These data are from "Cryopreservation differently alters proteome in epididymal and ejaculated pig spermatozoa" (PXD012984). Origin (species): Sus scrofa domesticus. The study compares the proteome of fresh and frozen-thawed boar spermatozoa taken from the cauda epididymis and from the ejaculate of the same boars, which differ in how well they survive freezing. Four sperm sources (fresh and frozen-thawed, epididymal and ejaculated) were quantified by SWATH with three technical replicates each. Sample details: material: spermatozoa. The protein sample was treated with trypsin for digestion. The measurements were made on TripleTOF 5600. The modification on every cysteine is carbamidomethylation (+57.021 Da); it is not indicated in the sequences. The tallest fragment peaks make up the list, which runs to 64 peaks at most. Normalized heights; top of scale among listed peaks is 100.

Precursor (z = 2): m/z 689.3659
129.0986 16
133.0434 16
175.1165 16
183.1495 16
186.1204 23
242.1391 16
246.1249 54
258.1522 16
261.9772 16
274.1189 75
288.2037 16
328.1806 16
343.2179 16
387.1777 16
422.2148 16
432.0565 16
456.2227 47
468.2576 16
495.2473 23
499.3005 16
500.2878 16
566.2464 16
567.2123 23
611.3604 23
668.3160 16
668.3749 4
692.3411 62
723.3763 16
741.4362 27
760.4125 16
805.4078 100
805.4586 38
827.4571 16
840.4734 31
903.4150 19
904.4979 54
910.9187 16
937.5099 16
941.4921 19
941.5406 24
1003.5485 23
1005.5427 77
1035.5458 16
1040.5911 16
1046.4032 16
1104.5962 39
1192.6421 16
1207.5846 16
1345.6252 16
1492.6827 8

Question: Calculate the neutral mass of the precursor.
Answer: Result 1376.717 Da; calc: (m/z − 1.00728) × 2.

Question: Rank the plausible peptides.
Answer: SWVTVIQLM[+15.9949]ER [confident, 98%]

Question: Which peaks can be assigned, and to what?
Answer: 805.4078 y6; 1005.5427 y8; 274.1189 b2; 692.3411 y5; 246.1249 a2; 904.4979 y7; 456.2227 b4-H2O; 1104.5962 y9; 941.5406 y8-CH4SO; 175.1165 y1; 668.3749 b6-H2O

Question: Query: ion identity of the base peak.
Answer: It is y6 at m/z 805.4078: the last 6 residues (IQLMER), charge 1+.

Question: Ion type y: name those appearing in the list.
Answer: y1, y5, y6, y7, y8 and y9.